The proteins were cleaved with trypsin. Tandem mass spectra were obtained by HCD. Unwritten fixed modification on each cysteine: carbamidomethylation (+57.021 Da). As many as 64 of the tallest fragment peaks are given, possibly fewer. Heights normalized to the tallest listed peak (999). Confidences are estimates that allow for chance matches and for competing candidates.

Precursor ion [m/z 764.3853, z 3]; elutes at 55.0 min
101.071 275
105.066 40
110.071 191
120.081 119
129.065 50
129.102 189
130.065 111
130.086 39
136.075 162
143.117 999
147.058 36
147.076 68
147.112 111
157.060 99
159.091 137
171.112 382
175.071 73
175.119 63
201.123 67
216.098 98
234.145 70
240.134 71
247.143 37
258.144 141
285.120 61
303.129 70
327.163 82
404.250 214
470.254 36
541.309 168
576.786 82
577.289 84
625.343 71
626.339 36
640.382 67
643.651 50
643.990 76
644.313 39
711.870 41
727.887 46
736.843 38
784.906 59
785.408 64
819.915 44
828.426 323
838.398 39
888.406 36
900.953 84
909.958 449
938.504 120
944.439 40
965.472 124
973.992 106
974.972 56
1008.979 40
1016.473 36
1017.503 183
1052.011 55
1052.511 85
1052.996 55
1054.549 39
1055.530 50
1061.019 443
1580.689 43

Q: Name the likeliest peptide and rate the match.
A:
  GISSQYSNTEERLWVHGLSK [firm]

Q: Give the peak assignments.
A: 147.11 -> y1+ | 234.15 -> y2+ | 404.25 -> y4+ | 541.31 -> y5+ | 640.38 -> y6+ | 727.89 -> y12++ | 784.91 -> y13++ | 828.43 -> y14++ | 909.96 -> y15++ | 973.99 -> y16++ | 1017.50 -> y17++ | 1061.02 -> y18++ | 171.11 -> b2+ | 258.14 -> b3+ | 129.10 -> y1-H2O+ | 130.09 -> y1-NH3+ | 819.92 -> y14-NH3++ | 900.95 -> y15-H2O++ | 965.47 -> y16-NH3++ | 1052.01 -> y18-H2O++ | 1052.51 -> y18-NH3++ | 240.13 -> b3-H2O+ | 327.16 -> b4-H2O+ | 143.12 -> a2+ | 147.08 -> internal SS-CO | 157.06 -> internal SS-H2O | 175.07 -> internal SS | 201.12 -> internal IS | 216.10 -> internal SQ | 285.12 -> internal SSQ-H2O | 303.13 -> internal SSQ | 101.07 -> imm. Q | 110.07 -> imm. H | 136.08 -> imm. Y | 159.09 -> imm. W | 785.41 -> y13++ 13C

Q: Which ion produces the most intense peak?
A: That's a2+ at m/z 143.117, in other words the first 2 residues (GI), charge 1+, minus CO.